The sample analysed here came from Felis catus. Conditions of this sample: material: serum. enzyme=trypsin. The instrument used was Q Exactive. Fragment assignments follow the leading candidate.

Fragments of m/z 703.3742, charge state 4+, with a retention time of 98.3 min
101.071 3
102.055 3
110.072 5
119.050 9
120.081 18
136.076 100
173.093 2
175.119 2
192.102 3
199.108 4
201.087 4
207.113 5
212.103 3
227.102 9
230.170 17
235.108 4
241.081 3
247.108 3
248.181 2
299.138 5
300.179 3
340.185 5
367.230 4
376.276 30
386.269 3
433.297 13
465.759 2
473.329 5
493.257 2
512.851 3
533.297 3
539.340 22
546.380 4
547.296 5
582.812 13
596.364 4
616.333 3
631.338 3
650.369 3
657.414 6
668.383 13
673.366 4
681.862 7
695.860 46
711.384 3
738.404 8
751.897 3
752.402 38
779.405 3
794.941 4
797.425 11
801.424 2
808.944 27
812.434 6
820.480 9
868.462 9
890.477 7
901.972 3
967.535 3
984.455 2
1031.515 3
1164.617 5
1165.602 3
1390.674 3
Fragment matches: 376.276 = y1 +K[TMT6plex], 539.340 = y2 +Y, 668.383 = y3 +E, 797.425 = y4 +E, 868.462 = y5 +A, 386.269 = b1 +[TMT6plex]-R, 465.759 = b5(2+), 547.296 = b6(2+) +Y, 1164.617 = b7 +A, 582.812 = b7(2+), 631.338 = b8(2+) +P, 695.860 = b9(2+) +E, 752.402 = b10(2+) +L, 808.944 = b11(2+) +L, 890.477 = b12(2+) +Y, 650.369 = y3-H2O, 173.093 = int. AE-CO, 199.108 = int. PE-CO, 201.087 = int. AE, 207.113 = int. YA-CO, 227.102 = int. PE, 235.108 = int. YA, 340.185 = int. PEL, 616.333 = int. PELLY, 102.055 = imm. E, 110.072 = imm. H, 120.081 = imm. F, 136.076 = imm. Y, 230.170 = whole tag
First choice: [TMT6plex]-RHPYFYAPELLYYAEEYK[TMT6plex] (very strong, 99%)
Mods: a TMT 6/10/11-plex tag on the N-terminus and a TMT 6/10/11-plex tag on K18 | Calculated mass: 2809.4521 Da | Explained intensity: 74% | Bond coverage: 14 of 17 | Protein match: Albumin (ALB, P49064) | Location: 169-186 | Precursor neutral mass: 2809.468 Da | Order not shown by the fragments: H2-F5